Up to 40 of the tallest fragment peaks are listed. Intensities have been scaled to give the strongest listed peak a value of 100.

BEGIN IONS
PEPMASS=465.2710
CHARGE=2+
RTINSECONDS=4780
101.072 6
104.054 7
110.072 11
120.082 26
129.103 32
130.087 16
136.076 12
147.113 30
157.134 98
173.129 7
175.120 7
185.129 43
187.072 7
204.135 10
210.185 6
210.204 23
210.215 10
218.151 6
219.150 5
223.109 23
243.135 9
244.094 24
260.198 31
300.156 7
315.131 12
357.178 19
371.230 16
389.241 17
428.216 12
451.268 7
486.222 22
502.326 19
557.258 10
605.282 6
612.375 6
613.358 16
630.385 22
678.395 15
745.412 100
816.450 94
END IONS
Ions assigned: 147.113 [y1 +K]; 260.198 [y2 +L]; 389.241 [y3 +E]; 502.326 [y4 +L]; 630.385 [y5 +Q]; 745.412 [y6 +D]; 816.450 [y7 +A]; 185.129 [b2 +LA]; 300.156 [b3 +D]; 428.216 [b4 +Q]; 129.103 [y1-H2O]; 130.087 [y1-NH3]; 371.230 [y3-H2O]; 612.375 [y5-H2O]; 613.358 [y5-NH3]; 157.134 [a2]; 187.072 [AD internal]; 243.135 [LE internal]; 244.094 [DQ internal]; 315.131 [ADQ internal]; 357.178 [DQL internal]; 486.222 [DQLE internal]; 101.072 [imm Q]
Shortlist:
1. LADQLELK 0.99
Mods: none; Precursor mass error: +4.8 ppm; Explained intensity: 78%; Bond coverage: 7 of 7; Observed mass: 928.527 Da; Residues the ladder does not order: none

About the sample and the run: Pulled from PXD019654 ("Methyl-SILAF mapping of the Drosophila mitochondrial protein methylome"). Material from Drosophila melanogaster was analysed. Proteolytic enzyme: trypsin. MS/MS fragmentation: HCD.